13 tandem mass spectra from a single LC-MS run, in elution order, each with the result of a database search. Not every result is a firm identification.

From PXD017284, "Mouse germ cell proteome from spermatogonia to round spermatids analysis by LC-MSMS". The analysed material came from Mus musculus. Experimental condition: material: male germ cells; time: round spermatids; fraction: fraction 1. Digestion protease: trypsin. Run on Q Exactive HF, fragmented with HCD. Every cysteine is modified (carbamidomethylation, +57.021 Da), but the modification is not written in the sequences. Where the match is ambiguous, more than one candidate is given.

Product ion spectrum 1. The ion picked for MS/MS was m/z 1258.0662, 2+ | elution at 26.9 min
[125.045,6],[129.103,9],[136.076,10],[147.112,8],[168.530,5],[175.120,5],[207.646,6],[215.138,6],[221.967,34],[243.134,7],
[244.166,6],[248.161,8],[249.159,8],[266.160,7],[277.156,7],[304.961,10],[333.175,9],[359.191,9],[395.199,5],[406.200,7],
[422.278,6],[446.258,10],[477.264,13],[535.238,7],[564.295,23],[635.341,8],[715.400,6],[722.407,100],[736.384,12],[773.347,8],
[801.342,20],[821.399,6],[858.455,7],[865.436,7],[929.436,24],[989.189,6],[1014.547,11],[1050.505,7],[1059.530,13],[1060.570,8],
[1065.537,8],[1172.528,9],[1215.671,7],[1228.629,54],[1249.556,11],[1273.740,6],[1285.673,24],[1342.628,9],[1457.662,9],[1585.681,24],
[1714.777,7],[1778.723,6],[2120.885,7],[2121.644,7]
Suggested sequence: LEYEEHKQDYENAETASTQTK as its M+1 isotope
Confidence: 99%
Marked peaks:
m/z 129.103: y1-H2O
m/z 136.076: immonium Y
m/z 147.112: y1
m/z 215.138: a2
m/z 243.134: b2
m/z 248.161: y2
m/z 359.191: y3-NH3
m/z 406.200: b3
m/z 477.264: y4
m/z 535.238: b4
m/z 564.295: y5
m/z 635.341: y6
m/z 736.384: y7
m/z 773.347: a6
m/z 801.342: b6
m/z 865.436: y8
m/z 929.436: b7
m/z 1050.505: y10
m/z 1172.528: b9
m/z 1342.628: y12
m/z 1457.662: y13
m/z 1585.681: y14
m/z 1778.723: b14
m/z 2120.885: b18-H2O

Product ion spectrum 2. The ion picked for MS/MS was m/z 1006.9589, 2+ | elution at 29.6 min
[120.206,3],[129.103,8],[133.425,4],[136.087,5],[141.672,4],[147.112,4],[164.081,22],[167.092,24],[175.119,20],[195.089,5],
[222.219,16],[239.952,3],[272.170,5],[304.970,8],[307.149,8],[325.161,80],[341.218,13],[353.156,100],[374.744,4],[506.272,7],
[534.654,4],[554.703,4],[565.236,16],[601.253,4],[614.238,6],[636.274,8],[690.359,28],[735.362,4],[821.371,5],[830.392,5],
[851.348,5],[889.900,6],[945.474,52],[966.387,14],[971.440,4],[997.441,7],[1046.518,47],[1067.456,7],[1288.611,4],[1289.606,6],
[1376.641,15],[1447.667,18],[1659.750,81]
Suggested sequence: ASGHPDASQDTPGTPSPSFR as its M+1 isotope
Confidence: 99%
Marked peaks:
m/z 167.092: int(GH-CO)
m/z 175.119: y1
m/z 195.089: int(GH)
m/z 325.161: a4
m/z 353.156: b4
m/z 506.272: y4
m/z 565.236: b6
m/z 614.238: int(PDASQD)
m/z 636.274: b7
m/z 690.359: y6
m/z 821.371: y16-H2O(2+)
m/z 830.392: y16(2+)
m/z 851.348: b9
m/z 889.900: y17-H2O(2+)
m/z 945.474: y9
m/z 966.387: b10
m/z 997.441: prec-H2O(2+)
m/z 1046.518: y10
m/z 1289.606: y12
m/z 1376.641: y13
m/z 1447.667: y14
m/z 1659.750: y16

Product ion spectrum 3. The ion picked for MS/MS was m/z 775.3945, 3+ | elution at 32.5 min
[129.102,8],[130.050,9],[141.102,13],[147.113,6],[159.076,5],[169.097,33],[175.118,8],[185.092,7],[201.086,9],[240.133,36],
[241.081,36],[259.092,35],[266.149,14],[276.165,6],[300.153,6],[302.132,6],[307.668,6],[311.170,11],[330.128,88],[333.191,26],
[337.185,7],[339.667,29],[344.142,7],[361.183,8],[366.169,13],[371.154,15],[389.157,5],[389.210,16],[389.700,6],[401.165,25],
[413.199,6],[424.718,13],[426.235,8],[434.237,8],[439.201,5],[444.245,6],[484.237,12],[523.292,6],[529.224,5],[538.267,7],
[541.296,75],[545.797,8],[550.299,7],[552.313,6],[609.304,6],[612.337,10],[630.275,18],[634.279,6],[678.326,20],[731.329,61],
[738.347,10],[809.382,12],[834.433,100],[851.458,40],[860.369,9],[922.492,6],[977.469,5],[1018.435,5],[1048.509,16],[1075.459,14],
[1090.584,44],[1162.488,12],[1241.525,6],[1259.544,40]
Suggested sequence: GLPVRFYRDLEELGDMVWK as its M+1 isotope
Confidence: 30%
Close rivals: GGASGAGRTAPSSQLRPDPERTR, 10%
Different peptides fit this precursor.
Marked peaks for the first candidate:
m/z 129.102: y1-H2O
m/z 147.113: y1
m/z 333.191: y2
m/z 339.667: y5(2+)
m/z 424.718: y7(2+)
m/z 678.326: y5
m/z 977.469: y8

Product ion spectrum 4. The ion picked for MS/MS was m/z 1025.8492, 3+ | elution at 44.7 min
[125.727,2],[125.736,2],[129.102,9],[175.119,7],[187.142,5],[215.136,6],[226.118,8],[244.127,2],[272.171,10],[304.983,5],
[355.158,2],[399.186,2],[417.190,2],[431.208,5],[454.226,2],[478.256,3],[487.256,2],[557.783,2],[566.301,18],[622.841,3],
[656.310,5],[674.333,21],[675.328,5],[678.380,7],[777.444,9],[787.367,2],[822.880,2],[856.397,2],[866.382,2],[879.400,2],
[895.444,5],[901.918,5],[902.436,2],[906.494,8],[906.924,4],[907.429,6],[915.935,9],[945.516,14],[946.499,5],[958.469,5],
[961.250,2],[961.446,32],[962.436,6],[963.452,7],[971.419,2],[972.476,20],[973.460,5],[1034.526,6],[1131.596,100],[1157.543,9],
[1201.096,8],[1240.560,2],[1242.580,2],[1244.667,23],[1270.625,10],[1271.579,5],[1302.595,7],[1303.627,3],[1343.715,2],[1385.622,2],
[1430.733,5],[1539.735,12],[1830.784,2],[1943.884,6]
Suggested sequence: none found

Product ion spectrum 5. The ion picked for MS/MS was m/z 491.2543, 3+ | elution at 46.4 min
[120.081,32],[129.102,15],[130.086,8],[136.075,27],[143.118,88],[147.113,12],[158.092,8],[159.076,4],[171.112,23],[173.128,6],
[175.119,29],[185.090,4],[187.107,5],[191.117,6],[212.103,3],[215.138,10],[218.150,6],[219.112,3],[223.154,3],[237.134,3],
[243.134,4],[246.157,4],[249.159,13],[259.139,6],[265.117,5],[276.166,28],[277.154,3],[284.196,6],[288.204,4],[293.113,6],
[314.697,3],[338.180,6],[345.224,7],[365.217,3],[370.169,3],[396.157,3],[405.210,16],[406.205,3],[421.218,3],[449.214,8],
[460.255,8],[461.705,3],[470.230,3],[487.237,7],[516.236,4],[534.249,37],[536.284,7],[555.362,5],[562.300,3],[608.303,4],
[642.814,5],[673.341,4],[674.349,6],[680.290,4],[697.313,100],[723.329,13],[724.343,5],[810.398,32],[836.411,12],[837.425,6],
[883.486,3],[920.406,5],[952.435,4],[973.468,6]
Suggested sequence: GLQTVHIN[+0.9840]ENFAK
Confidence: 95%
Marked peaks:
m/z 120.081: immonium F
m/z 129.102: y1-H2O
m/z 130.086: y1-NH3
m/z 143.118: a2
m/z 147.113: y1
m/z 171.112: b2
m/z 218.150: y2
m/z 338.180: int(TVH)
m/z 365.217: y3
m/z 487.237: y8(2+)
m/z 608.303: y5
m/z 642.814: y11-NH3(2+)
m/z 723.329: y6
m/z 836.411: y7
m/z 973.468: y8

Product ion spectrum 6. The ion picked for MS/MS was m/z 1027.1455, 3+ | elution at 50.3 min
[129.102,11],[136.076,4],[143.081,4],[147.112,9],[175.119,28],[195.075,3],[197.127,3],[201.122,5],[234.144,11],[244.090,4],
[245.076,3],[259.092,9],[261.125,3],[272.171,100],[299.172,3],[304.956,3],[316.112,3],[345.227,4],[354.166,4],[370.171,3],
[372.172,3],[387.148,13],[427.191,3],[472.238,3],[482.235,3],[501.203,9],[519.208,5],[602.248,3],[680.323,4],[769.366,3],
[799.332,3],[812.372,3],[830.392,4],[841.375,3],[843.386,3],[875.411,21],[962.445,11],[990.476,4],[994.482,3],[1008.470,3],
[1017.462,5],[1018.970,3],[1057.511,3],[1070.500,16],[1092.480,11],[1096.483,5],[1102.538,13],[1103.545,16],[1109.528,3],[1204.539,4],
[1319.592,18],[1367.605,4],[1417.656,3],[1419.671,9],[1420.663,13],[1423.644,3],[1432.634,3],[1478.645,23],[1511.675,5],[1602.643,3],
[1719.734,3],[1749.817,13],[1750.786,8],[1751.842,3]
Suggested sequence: AAEDISAGPSGQMLPPTSPAEPSYQHADPR as its M+2 isotope
Confidence: 60%
Marked peaks:
m/z 136.076: immonium Y
m/z 143.081: b2
m/z 175.119: y1
m/z 201.122: int(IS)
m/z 245.076: int(ED)
m/z 272.171: y2
m/z 316.112: int(AED)
m/z 370.171: y3-NH3
m/z 387.148: b4
m/z 812.372: b9
m/z 875.411: y16(2+)
m/z 1070.500: y9
m/z 1749.817: y16

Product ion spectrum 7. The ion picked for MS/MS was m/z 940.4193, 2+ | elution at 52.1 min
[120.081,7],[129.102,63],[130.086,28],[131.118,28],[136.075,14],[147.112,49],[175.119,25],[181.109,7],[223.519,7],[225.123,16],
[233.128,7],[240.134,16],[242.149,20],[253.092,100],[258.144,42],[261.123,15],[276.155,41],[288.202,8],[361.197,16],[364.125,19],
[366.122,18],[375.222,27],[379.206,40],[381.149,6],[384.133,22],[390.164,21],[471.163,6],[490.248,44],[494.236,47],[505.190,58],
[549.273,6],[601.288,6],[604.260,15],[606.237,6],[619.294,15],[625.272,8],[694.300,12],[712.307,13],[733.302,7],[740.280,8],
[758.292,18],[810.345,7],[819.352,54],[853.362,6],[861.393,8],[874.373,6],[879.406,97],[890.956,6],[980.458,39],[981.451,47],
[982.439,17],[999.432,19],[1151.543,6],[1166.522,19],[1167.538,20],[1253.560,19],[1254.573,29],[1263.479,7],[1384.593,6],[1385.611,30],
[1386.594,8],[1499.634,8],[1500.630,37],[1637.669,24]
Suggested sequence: LQHDMSWTPYEDVEK as its M+2 isotope
Confidence: 99%
Marked peaks:
m/z 129.102: y1-H2O
m/z 130.086: y1-NH3
m/z 136.075: immonium Y
m/z 147.112: y1
m/z 225.123: b2-NH3
m/z 233.128: int(PY-CO)
m/z 242.149: b2
m/z 253.092: int(HD)
m/z 258.144: y2-H2O
m/z 261.123: int(PY)
m/z 276.155: y2
m/z 361.197: b3-H2O
m/z 375.222: y3
m/z 379.206: b3
m/z 381.149: int(QHD)
m/z 384.133: int(HDM)
m/z 390.164: int(PYE)
m/z 471.163: int(HDMS)
m/z 490.248: y4
m/z 494.236: b4
m/z 505.190: int(PYED)
m/z 601.288: y5-H2O
m/z 604.260: int(PYEDV)
m/z 619.294: y5
m/z 625.272: b5
m/z 694.300: b6-H2O
m/z 712.307: b6
m/z 733.302: int(PYEDVE)
m/z 810.345: y13-NH3(2+)
m/z 861.393: y7-H2O
m/z 874.373: y14-NH3(2+)
m/z 879.406: y7
m/z 980.458: y8
m/z 999.432: b8
m/z 1166.522: y9
m/z 1253.560: y10
m/z 1254.573: y10 isotope
m/z 1384.593: y11
m/z 1499.634: y12
m/z 1500.630: y12 isotope

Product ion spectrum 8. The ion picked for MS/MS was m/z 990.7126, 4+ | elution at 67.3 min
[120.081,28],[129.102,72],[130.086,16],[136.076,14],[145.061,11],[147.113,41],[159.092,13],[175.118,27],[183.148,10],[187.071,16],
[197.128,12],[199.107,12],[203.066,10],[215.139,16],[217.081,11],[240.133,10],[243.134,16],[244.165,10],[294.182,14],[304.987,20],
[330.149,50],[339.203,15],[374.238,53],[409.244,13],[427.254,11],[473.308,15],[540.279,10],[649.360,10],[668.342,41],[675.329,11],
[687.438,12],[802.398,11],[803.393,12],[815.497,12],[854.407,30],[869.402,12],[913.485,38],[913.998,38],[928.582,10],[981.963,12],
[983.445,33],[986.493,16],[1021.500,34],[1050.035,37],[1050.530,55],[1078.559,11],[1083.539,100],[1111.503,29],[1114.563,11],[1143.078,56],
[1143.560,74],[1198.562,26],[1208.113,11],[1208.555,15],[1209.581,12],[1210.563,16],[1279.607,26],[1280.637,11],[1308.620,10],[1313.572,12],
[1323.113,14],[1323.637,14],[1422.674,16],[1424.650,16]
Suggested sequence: MPTPLQGEEQSDSGSEGEGSEPEKDHYQLQTLVGGLK as its M+2 isotope
Confidence: 98%
Marked peaks:
m/z 129.102: y1-H2O
m/z 130.086: y1-NH3
m/z 136.076: immonium Y
m/z 145.061: int(SG)
m/z 147.113: y1
m/z 187.071: int(GE)
m/z 197.128: int(TL-H2O)
m/z 199.107: int(PT)
m/z 203.066: int(SD)
m/z 215.139: int(TL)
m/z 217.081: int(SE)
m/z 330.149: b3
m/z 339.203: int(PLQ)
m/z 374.238: y4
m/z 409.244: int(PTPL)
m/z 473.308: y5
m/z 540.279: b5
m/z 668.342: b6
m/z 687.438: y7
m/z 815.497: y8
m/z 854.407: b8
m/z 913.485: y16(2+)
m/z 928.582: y9
m/z 983.445: b9
m/z 1050.035: y19(2+)
m/z 1050.530: y19(2+) isotope
m/z 1111.503: b10
m/z 1114.563: y20(2+)
m/z 1143.078: y21(2+)
m/z 1279.607: y24(2+)
m/z 1313.572: b12

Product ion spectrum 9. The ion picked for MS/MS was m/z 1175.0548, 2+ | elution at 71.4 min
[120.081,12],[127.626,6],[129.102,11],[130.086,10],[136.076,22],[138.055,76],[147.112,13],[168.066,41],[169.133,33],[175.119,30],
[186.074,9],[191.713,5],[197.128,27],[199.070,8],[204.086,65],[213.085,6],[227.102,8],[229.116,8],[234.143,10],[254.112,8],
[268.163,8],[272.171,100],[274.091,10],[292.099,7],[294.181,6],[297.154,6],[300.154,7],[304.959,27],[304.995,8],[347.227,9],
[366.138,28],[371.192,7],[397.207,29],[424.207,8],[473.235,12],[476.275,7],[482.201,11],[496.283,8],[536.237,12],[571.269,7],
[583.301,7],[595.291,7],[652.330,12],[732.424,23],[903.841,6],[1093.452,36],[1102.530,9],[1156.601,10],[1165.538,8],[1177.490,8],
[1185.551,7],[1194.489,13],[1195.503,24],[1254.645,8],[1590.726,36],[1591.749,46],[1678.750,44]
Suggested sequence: SSPVAEVSPVTVTPEEMAEMEK as its M+2 isotope
Confidence: 90%
Marked peaks:
m/z 129.102: y1-H2O
m/z 130.086: y1-NH3
m/z 147.112: y1
m/z 254.112: b3-H2O
m/z 371.192: b4
m/z 536.237: y4
m/z 571.269: b6
m/z 652.330: b7-H2O
m/z 1093.452: y9
m/z 1165.538: prec-NH3(2+)
m/z 1194.489: y10
m/z 1254.645: b13
m/z 1590.726: y14

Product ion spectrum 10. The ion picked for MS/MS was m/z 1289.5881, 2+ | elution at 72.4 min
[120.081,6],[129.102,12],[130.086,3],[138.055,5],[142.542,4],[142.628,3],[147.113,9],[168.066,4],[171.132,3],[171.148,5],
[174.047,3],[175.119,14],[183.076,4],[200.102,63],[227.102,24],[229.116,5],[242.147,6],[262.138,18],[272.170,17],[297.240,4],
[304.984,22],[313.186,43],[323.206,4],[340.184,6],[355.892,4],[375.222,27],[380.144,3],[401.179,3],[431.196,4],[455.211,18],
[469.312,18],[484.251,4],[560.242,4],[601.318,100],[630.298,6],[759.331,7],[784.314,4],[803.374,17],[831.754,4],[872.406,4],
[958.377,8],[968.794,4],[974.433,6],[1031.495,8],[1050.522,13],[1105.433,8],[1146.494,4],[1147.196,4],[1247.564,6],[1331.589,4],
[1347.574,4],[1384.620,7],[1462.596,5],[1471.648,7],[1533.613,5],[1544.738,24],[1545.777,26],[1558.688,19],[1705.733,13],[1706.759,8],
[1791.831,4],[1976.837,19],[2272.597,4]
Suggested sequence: AQIMADELFSSHTDLDSDPELDK as its M+1 isotope
Confidence: 99%
Marked peaks:
m/z 120.081: immonium F
m/z 129.102: y1-H2O
m/z 130.086: y1-NH3
m/z 147.113: y1
m/z 183.076: b2-NH3
m/z 200.102: b2
m/z 227.102: int(PE)
m/z 229.116: int(DL)
m/z 242.147: int(QI)
m/z 262.138: y2
m/z 313.186: b3
m/z 340.184: int(PEL)
m/z 375.222: y3
m/z 431.196: int(IMAD)
m/z 455.211: int(DPEL)
m/z 601.318: y5
m/z 630.298: b6
m/z 759.331: b7
m/z 803.374: y7
m/z 872.406: b8
m/z 974.433: y17(2+)
m/z 1031.495: y9
m/z 1146.494: y10
m/z 1247.564: y11
m/z 1384.620: y12
m/z 1471.648: y13
m/z 1558.688: y14
m/z 1705.733: y15
m/z 1976.837: b18

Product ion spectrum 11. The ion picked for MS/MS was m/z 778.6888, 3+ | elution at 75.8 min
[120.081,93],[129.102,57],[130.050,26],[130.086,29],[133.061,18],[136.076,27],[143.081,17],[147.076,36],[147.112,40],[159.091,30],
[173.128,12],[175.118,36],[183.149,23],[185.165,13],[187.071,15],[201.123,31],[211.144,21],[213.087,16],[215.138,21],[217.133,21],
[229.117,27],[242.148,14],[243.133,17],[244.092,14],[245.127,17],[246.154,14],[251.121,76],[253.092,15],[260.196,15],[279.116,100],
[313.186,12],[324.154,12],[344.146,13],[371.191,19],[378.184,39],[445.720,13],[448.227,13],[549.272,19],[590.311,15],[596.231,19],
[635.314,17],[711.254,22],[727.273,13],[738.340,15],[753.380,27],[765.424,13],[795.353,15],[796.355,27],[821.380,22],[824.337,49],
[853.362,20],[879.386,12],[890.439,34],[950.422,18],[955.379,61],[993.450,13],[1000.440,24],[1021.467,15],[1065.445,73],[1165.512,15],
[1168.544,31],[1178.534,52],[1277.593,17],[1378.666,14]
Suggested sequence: VEDHDDLMPIFMHYDNTLK as its M+1 isotope
Confidence: 99%
Marked peaks:
m/z 120.081: immonium F
m/z 129.102: y1-H2O
m/z 130.086: y1-NH3
m/z 136.076: immonium Y
m/z 147.112: y1
m/z 201.123: a2
m/z 229.117: b2
m/z 260.196: y2
m/z 344.146: b3
m/z 445.720: y7(2+)
m/z 590.311: y5
m/z 596.231: b5
m/z 711.254: b6
m/z 753.380: y6
m/z 824.337: b7
m/z 890.439: y7
m/z 955.379: b8
m/z 1021.467: y8
m/z 1165.512: b10
m/z 1168.544: y9
m/z 1378.666: y11

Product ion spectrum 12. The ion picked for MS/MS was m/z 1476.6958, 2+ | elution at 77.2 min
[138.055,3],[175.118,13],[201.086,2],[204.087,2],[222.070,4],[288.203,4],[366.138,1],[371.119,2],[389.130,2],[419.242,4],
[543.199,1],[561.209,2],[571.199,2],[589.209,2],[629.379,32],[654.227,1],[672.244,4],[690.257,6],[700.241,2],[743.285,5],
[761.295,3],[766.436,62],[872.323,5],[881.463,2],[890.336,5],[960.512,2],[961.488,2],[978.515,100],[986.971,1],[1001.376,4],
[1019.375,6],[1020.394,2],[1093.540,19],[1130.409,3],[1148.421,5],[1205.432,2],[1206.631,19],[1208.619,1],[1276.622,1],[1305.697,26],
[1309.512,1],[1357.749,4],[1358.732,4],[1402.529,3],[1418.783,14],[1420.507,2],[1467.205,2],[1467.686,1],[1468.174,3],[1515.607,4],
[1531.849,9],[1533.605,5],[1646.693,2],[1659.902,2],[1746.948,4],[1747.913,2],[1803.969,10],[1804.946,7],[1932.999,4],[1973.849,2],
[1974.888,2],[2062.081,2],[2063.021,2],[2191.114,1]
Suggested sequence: ATEGSDEAEEEGSQLIVLDPDHPLMIR as its M+1 isotope
Confidence: 99%
Marked peaks:
m/z 175.118: y1
m/z 201.086: int(EA)
m/z 288.203: y2
m/z 389.130: int(EGSD)
m/z 419.242: y3
m/z 543.199: b6-H2O
m/z 561.209: b6
m/z 629.379: y5
m/z 672.244: b7-H2O
m/z 690.257: b7
m/z 743.285: b8-H2O
m/z 761.295: b8
m/z 766.436: y6
m/z 872.323: b9-H2O
m/z 881.463: y7
m/z 890.336: b9
m/z 960.512: y8-H2O
m/z 961.488: y8-NH3
m/z 978.515: y8
m/z 1001.376: b10-H2O
m/z 1019.375: b10
m/z 1093.540: y9
m/z 1130.409: b11-H2O
m/z 1148.421: b11
m/z 1205.432: b12
m/z 1206.631: y10
m/z 1305.697: y11
m/z 1402.529: b14-H2O
m/z 1418.783: y12
m/z 1420.507: b14
m/z 1467.205: prec-H2O(2+)
m/z 1467.686: prec-NH3(2+)
m/z 1515.607: b15-H2O
m/z 1531.849: y13
m/z 1533.605: b15
m/z 1646.693: b16
m/z 1659.902: y14
m/z 1746.948: y15
m/z 1803.969: y16
m/z 1932.999: y17
m/z 1973.849: b19
m/z 2062.081: y18
m/z 2191.114: y19

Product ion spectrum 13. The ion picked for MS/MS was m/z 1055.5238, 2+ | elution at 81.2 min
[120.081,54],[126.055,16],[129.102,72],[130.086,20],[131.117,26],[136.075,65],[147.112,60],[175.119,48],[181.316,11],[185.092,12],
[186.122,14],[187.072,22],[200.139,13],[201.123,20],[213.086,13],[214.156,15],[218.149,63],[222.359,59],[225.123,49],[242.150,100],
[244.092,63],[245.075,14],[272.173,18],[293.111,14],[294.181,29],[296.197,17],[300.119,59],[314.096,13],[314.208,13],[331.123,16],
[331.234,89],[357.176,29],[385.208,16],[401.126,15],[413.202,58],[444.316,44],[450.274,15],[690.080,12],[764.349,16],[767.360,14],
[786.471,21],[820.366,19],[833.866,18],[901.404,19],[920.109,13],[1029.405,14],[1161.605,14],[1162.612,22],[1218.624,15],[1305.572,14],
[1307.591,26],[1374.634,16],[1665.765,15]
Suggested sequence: IQDSESSSLM[+15.9949]DIENVILAK as its M+2 isotope
Confidence: 90%
Marked peaks:
m/z 129.102: y1-H2O
m/z 130.086: y1-NH3
m/z 147.112: y1
m/z 200.139: y2-H2O
m/z 201.123: y2-NH3
m/z 214.156: a2
m/z 218.149: y2
m/z 225.123: b2-NH3
m/z 242.150: b2
m/z 314.208: y3-NH3
m/z 331.123: int(QDS)
m/z 331.234: y3
m/z 357.176: b3
m/z 444.316: y4
m/z 786.471: y7
m/z 1161.605: y10
m/z 1162.612: y10 isotope